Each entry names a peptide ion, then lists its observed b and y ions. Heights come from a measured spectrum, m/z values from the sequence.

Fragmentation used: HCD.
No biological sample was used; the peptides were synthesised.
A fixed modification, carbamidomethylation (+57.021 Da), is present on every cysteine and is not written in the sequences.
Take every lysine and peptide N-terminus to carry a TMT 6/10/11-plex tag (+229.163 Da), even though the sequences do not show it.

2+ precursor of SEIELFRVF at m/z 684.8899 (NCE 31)
166.0863   6 = y1
265.1547   6 = y2
317.2022   8 = b1
421.2558   4 = y3
446.2448   19 = b2
552.8162   100 = b7²⁺
559.3289   13 = b3
568.3242   5 = y4
602.3504   29 = b8²⁺
681.4083   28 = y5
688.3715   60 = b4
801.4556   44 = b5
810.4509   10 = y6
923.5349   16 = y7
948.5240   13 = b6
1052.5775   9 = y8

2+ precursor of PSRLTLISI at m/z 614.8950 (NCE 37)
132.1019   16 = y1
219.1339   63 = y2
392.7476   26 = b5²⁺
449.2896   84 = b6²⁺
505.8316   100 = b7²⁺
549.3477   79 = b8²⁺
784.4879   11 = b5
897.5719   26 = b6
1010.6560   16 = b7

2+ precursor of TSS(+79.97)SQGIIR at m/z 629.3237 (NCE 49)
175.1190   100 = y1
288.2030   13 = y2
331.2179   28 = b1
401.2871   3 = y3
418.2499   11 = b2
458.3085   9 = y4
586.3671   4 = y5
857.3604   1 = b6

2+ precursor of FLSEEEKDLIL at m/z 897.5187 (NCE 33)
377.2386   22 = b1
490.3227   14 = b2
577.3547   6 = b3
661.3738   9 = b7²⁺
706.3973   6 = b4
718.8873   100 = b8²⁺
775.4293   75 = b9²⁺
830.5549   7 = y5
831.9714   92 = b10²⁺
835.4399   6 = b5
959.5975   4 = y6
964.4825   6 = b6
1088.6400   4 = y7
1217.6826   3 = y8
1304.7147   8 = y9
1417.7987   5 = y10

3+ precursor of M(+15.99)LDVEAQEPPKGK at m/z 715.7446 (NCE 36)
376.2757   2 = y1
377.2056   4 = b1
395.7812   1 = y3²⁺
433.2972   6 = y2
444.3076   8 = y4²⁺
490.2897   1 = b2
492.8340   100 = y5²⁺
557.3552   4 = y6²⁺
605.3166   6 = b3
621.3845   2 = y7²⁺
656.9031   6 = y8²⁺
704.3850   5 = b4
721.4244   3 = y9²⁺
770.9586   8 = y10²⁺
790.5551   2 = y3
833.4276   8 = b5
885.0141   4 = y12²⁺
887.6078   11 = y4
904.4647   4 = b6
984.6606   29 = y5
1032.5233   3 = b7
1113.7032   3 = y6
1161.5659   7 = b8
1241.7618   1 = y7
1312.7990   2 = y8

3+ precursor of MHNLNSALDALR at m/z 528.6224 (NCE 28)
175.1190   4 = y1
249.6384   8 = b2²⁺
288.2030   1 = y2
294.1792   2 = y5²⁺
306.6599   100 = b3²⁺
359.2401   16 = y3
361.2107   4 = b1
363.2019   47 = b4²⁺
420.2234   41 = b5²⁺
463.7394   21 = b6²⁺
474.2671   23 = y4
498.2696   24 = b2
499.2580   12 = b7²⁺
555.8000   2 = b8²⁺
587.3511   33 = y5
612.3126   15 = b3
613.3135   10 = b9²⁺
648.8320   2 = b10²⁺
658.3882   21 = y6
725.3966   5 = b4
745.4203   33 = y7
839.4395   2 = b5
859.4632   40 = y8
972.5472   5 = y9

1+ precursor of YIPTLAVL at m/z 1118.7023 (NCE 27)
506.3176   100 = b2
603.3704   3 = b3
613.3920   19 = y6
704.4180   19 = b4
817.5021   54 = b5
888.5392   85 = b6
987.6076   89 = b7

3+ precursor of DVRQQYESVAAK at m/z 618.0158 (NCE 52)
300.6870   17 = b3²⁺
345.1971   100 = b1
364.7163   11 = b4²⁺
376.2757   49 = y1
428.7455   8 = b5²⁺
444.2656   46 = b2
447.3128   41 = y2
510.2772   6 = b6²⁺
518.3500   38 = y3
574.7985   22 = b7²⁺
600.3667   25 = b3
617.4184   8 = y4
618.3145   14 = b8²⁺
704.4504   8 = y5
728.4252   13 = b4
754.4252   3 = y11²⁺
833.4930   3 = y6
1148.5897   4 = b7
1235.6218   3 = b8

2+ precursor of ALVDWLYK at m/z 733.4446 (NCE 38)
301.2073   52 = b1
376.2757   40 = y1
414.2914   49 = b2
513.3598   17 = b3
539.3391   32 = y2
628.3867   100 = b4
652.4232   19 = y3
814.4661   40 = b5
838.5024   51 = y4
927.5501   25 = b6
953.5294   25 = y5
1052.5978   16 = y6

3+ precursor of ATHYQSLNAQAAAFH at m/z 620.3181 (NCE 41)
156.0768   100 = y1
270.1606   27 = b3²⁺
301.2073   11 = b1
303.1452   21 = y2
351.6923   12 = b4²⁺
374.1823   9 = y3
402.2550   31 = b2
415.7216   29 = b5²⁺
445.2194   8 = y4
459.2375   18 = b6²⁺
515.7796   4 = b7²⁺
516.2565   6 = y5
539.3139   75 = b3
572.8011   18 = b8²⁺
608.3196   20 = b9²⁺
672.3489   5 = b10²⁺
702.3773   17 = b4
707.8674   2 = b11²⁺
715.3522   3 = y7
830.4358   6 = b5
917.4678   2 = b6
1030.5519   2 = b7
1144.5948   2 = b8